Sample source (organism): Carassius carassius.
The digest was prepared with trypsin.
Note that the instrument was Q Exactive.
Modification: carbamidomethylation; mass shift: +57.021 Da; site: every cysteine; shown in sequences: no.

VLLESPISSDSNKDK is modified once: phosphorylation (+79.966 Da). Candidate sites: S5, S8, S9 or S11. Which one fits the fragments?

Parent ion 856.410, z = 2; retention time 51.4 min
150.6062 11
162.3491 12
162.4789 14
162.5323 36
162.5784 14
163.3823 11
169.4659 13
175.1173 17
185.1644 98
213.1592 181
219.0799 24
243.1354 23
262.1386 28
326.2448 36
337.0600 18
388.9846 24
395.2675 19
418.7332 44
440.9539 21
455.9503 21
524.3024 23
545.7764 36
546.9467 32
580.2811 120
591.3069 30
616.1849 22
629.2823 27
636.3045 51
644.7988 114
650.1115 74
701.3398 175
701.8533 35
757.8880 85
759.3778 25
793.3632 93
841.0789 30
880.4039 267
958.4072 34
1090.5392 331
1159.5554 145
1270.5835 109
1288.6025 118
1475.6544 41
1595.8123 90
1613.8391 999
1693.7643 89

S5 bears the modification, and the peptide is VLLES(+79.97)PISSDSNKDK. Judged by y10 2+ at 545.7764, y8 at 880.4039 and y10 at 1090.5392, the fit is to S5 and not to S8. ion(s): y7 at 793.3632, y8 at 880.4039 and y10 at 1090.5392 | fits: S5 | does not fit: S9. The observation of y7 at 793.3632, y8 at 880.4039 and y10 at 1090.5392 is consistent with S5 and inconsistent with S11.

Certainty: near certain, 99%
Fragment matches:
a2: 185.1644
b2: 213.1592
internal LE: 243.1354
y2: 262.1386
b3: 326.2448
b5-H3PO4: 524.3024
y10 2+: 545.7764
y11-H3PO4 2+: 580.2811
y5: 591.3069
y11 2+: 629.2823
y12-H3PO4 2+: 644.7988
b6-H2O: 701.3398
y14-H3PO4 2+: 757.8880
y7: 793.3632
y8: 880.4039
y10: 1090.5392
y11-H3PO4: 1159.5554
y12-H3PO4: 1288.6025